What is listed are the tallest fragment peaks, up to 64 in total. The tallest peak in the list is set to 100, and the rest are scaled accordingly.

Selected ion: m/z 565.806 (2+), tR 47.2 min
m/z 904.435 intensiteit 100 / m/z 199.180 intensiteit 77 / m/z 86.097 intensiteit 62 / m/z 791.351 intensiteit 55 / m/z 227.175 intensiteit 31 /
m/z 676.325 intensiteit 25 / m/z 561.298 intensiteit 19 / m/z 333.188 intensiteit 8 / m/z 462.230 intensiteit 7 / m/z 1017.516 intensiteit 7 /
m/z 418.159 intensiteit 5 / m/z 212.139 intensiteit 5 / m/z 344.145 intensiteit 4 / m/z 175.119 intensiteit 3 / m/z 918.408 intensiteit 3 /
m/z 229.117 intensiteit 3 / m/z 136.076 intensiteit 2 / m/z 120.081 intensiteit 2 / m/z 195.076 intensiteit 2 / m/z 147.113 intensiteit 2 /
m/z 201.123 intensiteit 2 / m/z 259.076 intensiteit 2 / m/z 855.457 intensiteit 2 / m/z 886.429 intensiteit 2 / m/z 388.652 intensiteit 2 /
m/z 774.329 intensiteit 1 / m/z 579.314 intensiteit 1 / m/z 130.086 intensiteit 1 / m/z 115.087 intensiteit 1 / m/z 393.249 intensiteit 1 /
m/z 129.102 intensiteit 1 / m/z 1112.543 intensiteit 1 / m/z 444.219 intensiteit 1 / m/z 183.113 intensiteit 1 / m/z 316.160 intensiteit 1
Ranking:
1. LIIDDVEGTR, 99%
Chemical formula: C48H83N13O18; Calculated mass: 1129.5979 Da; Share of listed intensity explained: 92%; Bond coverage: 8 of 9; Residues whose order the peaks leave open: G8-T9
What each peak is: 86.10 = immonium L/I, 175.12 = y1, 199.18 = a2, 201.12 = int(ID-CO), 227.18 = b2, 229.12 = int(ID), 316.16 = y3-NH3, 333.19 = y3, 344.15 = int(IDD), 444.22 = y4-H2O, 462.23 = y4, 561.30 = y5, 676.33 = y6, 774.33 = y7-NH3, 791.35 = y7, 886.43 = y8-H2O, 904.44 = y8, 1017.52 = y9

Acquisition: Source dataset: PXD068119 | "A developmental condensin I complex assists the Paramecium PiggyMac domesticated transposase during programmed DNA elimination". Sample origin: Paramecium tetraurelia. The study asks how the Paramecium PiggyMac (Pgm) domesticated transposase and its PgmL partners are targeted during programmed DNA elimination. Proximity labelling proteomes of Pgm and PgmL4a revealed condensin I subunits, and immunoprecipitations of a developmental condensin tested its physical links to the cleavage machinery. For digestion, trypsin was used. Instrument = timsTOF Pro 2.